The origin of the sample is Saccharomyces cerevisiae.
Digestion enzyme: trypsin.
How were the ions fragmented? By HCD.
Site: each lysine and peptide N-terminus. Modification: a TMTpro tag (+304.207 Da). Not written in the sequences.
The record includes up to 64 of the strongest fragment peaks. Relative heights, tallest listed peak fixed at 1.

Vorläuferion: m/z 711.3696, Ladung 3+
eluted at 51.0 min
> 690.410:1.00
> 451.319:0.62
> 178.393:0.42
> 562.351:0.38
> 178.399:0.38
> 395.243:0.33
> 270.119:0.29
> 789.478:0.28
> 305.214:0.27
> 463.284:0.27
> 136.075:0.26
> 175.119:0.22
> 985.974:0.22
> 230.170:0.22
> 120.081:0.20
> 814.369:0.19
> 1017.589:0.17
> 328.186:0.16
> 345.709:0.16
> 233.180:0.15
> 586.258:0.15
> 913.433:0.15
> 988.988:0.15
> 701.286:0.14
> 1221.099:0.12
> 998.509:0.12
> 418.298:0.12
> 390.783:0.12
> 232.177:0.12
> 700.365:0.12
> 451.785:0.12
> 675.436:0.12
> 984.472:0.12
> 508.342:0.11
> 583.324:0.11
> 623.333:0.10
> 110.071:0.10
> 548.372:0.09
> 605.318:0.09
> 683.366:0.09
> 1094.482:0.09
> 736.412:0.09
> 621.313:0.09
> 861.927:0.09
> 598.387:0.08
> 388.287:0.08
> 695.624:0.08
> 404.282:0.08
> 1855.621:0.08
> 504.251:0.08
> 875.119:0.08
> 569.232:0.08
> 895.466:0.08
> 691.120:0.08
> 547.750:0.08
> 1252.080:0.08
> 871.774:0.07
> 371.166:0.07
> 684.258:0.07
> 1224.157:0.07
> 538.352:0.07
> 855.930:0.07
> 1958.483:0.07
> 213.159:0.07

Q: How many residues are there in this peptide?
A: Its length is 17 residues.

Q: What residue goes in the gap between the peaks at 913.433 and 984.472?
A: For a gap of 71.039, the match is alanine (A), with residue mass 71.037.

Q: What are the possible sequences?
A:
  GTVQVLDMAVIDNTTHN: 0.99

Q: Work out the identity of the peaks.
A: Imm-H 110.071, y2 270.119, whole tag 305.214, int. VLD 328.186, y3 371.166, b2 463.284, b3 562.351, y5-NH3 569.232, y5 586.258, y6-NH3 684.258, b4 690.410, y6 701.286, b5 789.478, y7 814.369, y8 913.433, y9 984.472, b7 1017.589

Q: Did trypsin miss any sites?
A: No missed sites.

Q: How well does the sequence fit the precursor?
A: Theoretical m/z = 711.3707, thus error = -1.6 ppm.